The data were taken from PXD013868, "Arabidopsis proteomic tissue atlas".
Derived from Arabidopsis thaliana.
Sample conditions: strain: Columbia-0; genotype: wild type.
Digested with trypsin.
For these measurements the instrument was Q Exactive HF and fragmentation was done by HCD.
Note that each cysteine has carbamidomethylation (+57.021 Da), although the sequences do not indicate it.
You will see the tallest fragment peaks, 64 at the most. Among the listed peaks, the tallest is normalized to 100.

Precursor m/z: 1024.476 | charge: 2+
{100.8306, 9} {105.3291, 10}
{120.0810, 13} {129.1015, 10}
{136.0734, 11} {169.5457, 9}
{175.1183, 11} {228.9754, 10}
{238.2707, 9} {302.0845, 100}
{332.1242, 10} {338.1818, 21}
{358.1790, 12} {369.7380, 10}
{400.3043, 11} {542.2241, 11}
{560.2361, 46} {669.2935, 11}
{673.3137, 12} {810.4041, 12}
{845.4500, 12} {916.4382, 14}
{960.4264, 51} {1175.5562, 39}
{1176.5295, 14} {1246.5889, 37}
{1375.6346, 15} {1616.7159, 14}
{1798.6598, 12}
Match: [Gln->pyro-Glu]-QVFSDLEASKYQMAEYR - almost certain
Molecular formula: C91H134N22O30S; Bond coverage: 9 of 16; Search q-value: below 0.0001; From protein: AMP deaminase (AMPD, O80452); Species: Arabidopsis thaliana
Peak labels:
{100.8306, 9} [?] {105.3291, 10} [?]
{120.0810, 13} [imm. F] {129.1015, 10} [?]
{136.0734, 11} [imm. Y] {169.5457, 9} [?]
{175.1183, 11} [y1] {228.9754, 10} [?]
{238.2707, 9} [?] {302.0845, 100} [?]
{332.1242, 10} [?] {338.1818, 21} [y2]
{358.1790, 12} [b3] {369.7380, 10} [?]
{400.3043, 11} [?] {542.2241, 11} [b5-H2O]
{560.2361, 46} [b5] {669.2935, 11} [y5]
{673.3137, 12} [b6] {810.4041, 12} [?]
{845.4500, 12} [?] {916.4382, 14} [?]
{960.4264, 51} [b9] {1175.5562, 39} [y9]
{1176.5295, 14} [?] {1246.5889, 37} [y10]
{1375.6346, 15} [y11] {1616.7159, 14} [?]
{1798.6598, 12} [?]